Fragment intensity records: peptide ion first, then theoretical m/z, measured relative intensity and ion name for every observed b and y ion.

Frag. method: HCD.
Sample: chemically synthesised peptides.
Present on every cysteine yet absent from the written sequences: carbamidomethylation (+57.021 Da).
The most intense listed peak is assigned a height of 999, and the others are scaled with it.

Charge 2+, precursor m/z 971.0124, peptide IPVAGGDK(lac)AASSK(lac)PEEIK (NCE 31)
147.1128 424 y1
211.1441 673 b2
260.1969 392 y2
310.2125 258 b3
381.2496 347 b4
389.2395 896 y3
438.2711 131 b5
441.2400 408 b9++
476.7585 25 b10++
495.2926 50 b6
518.2820 881 y4
610.3195 144 b7
615.3348 999 y5
712.3750 57 b14++
810.4356 203 b8
815.4509 80 y6
881.4727 53 b9
902.4829 272 y7
914.4703 469 y17++
952.5098 183 b10
989.5150 124 y8
1039.5419 89 b11
1060.5521 344 y9
1131.5892 529 y10
1326.6899 31 b13
1331.7053 57 y11
1446.7322 73 y12
1503.7537 57 y13
1560.7751 462 y14
1631.8123 228 y15
1681.8279 9 b16
1730.8807 84 y16
1794.9120 11 b17

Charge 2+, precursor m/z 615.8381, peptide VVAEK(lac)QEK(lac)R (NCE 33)
175.1190 76 y1
199.1441 268 b2
270.1812 65 b3
316.6718 2 y4++
375.2350 105 y2
399.2238 12 b4
416.7298 83 y5++
481.2511 16 y6++
504.2776 110 y3
516.7697 44 y7++
566.3038 13 y8++
599.3399 6 b5
632.3362 249 y4
727.3985 3 b6
832.4523 308 y5
961.4949 270 y6
1032.5320 999 y7
1131.6005 71 y8

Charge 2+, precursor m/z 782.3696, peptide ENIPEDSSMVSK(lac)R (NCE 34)
175.1190 54 y1
244.0928 500 b2
357.1768 49 b3
375.2350 15 y2
454.2296 4 b4
462.2671 93 y3
561.3355 61 y4
604.2848 181 y10++
660.8268 13 y11++
692.3760 55 y5
779.4080 85 y6
866.4400 196 y7
981.4670 218 y8
1110.5095 152 y9
1207.5624 999 y10
1320.6464 20 y11

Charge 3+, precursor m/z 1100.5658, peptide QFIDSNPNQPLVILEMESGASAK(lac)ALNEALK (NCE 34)
147.1128 515 y1
260.1969 337 y2
276.1343 314 b2
331.2340 361 y3
344.2054 95 y6++
389.2183 235 b3
460.2766 246 y4
504.2453 103 b4
574.3195 779 y5
687.4036 572 y6
758.4407 974 y7
916.4159 213 b8
958.5568 817 y8
1029.5939 571 y9
1044.4745 914 b9
1116.6259 999 y10
1187.6631 330 y11
1244.6844 799 y12
1254.6113 245 b11
1331.7166 596 y13
1353.6797 506 b12
1420.7103 126 b26++
1460.7592 360 y14
1466.7638 218 b13
1591.7996 202 y15
1720.8422 136 y16
1833.9263 160 y17

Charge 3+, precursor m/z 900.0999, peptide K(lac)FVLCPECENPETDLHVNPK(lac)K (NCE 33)
147.1128 100 y1
347.2289 141 y2
348.1918 842 b2
397.7296 38 y6++
444.2816 619 y3
447.2602 999 b3
454.2716 18 y7++
558.3246 357 y4
560.3442 105 b4
562.3090 21 y9++
657.3930 114 y5
675.3566 117 y11++
732.3781 18 y12++
794.4519 193 y6
907.5359 190 y7
1022.5629 69 y8
1123.6106 121 y9
1128.0090 28 b18++
1252.6532 55 y10
1349.7059 562 y11
1463.7489 127 y12
1592.7915 56 y13

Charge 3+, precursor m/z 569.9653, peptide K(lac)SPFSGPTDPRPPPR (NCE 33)
175.1190 35 y1
233.6423 2 y4++
272.1717 6 y2
288.1554 78 b2
311.6928 3 y5++
360.2192 999 y6++
369.2245 5 y3
385.2082 15 b3
466.2773 126 y4
516.7829 7 y9++
532.2766 5 b4
545.2936 38 y10++
588.8096 104 y11++
619.3086 3 b5
662.3439 57 y12++
676.3301 4 b6
710.8702 253 y13++
719.4311 253 y6
754.3862 38 y14++
989.4575 5 b9
1176.6119 4 y11

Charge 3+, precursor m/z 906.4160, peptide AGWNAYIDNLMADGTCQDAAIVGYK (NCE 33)
129.0659 56 b2
147.1128 224 y1
310.1761 157 y2
367.1976 999 y3
466.2660 757 y4
579.3501 250 y5
650.3872 220 y6
721.4243 276 y7
836.4512 267 y8
964.5098 213 y9
971.4377 42 y18++

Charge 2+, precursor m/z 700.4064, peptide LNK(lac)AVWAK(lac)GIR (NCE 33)
175.1190 999 y1
228.1343 156 b2
345.2245 211 y3
428.2504 568 b3
499.2875 89 b4
545.3406 119 y4
598.3559 77 b5
616.3777 367 y5
802.4570 886 y6
901.5254 544 y7
972.5625 576 y8
1172.6786 133 y9

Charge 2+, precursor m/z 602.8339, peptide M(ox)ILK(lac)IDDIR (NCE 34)
175.1190 178 y1
261.1267 307 b2
288.2030 999 y2
374.2108 291 b3
403.2299 166 y3
416.2322 18 y6++
472.7742 44 y7++
518.2569 214 y4
574.3269 56 b4
631.3409 472 y5
831.4570 686 y6
944.5411 983 y7
1057.6252 80 y8

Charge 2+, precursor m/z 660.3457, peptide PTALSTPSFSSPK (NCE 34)
147.1128 244 y1
199.1077 449 b2
244.1656 321 y2
270.1448 751 b3
331.1976 169 y3
375.1951 48 y7++
383.2289 118 b4
418.2296 144 y4
565.2980 107 y5
652.3301 171 y6
749.3828 999 y7
850.4305 292 y8
937.4625 995 y9
1050.5466 393 y10
1121.5837 712 y11
1222.6313 362 y12

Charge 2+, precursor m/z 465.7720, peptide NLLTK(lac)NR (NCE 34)
175.1190 200 y1
228.1343 210 b2
289.1619 75 y2
295.6665 12 y4++
341.2183 92 b3
352.2085 12 y5++
489.2780 166 y3
590.3256 696 y4
703.4097 999 y5
816.4938 51 y6

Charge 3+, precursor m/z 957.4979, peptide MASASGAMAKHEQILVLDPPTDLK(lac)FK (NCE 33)
147.1128 42 y1
294.1812 44 y2
460.7580 37 y7++
494.2973 48 y3
509.2844 306 y8++
576.2446 11 b7
586.7630 79 b12++
607.3813 62 y4
722.4083 21 y5
823.4560 17 y6
920.5088 134 y7
1017.5615 999 y8
1132.5885 164 y9
1245.6725 94 y10
1344.7410 39 y11

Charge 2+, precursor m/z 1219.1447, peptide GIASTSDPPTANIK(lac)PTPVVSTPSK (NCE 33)
147.1128 77 y1
171.1128 143 b2
234.1448 87 y2
242.1499 125 b3
331.1976 783 y3
432.2453 162 y4
519.2773 215 y5
618.3457 202 y6
814.4669 399 y8
903.5040 999 y17++
998.4789 130 b11
1012.5673 979 y10
1212.6835 521 y11
1325.7675 97 y12
1439.8104 177 y13
1708.9480 105 y16
1806.0007 204 y17

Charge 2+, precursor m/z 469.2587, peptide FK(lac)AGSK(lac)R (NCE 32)
175.1190 63 y1
260.1479 2 y4++
282.1448 1 b5++
295.6665 5 y5++
348.1918 237 b2
375.2350 14 y2
382.2029 4 b6++
395.7245 120 y6++
419.2289 66 b3
462.2671 30 y3
476.2504 6 b4
519.2885 289 y4
563.2824 3 b5
590.3256 999 y5
763.3985 1 b6
790.4418 135 y6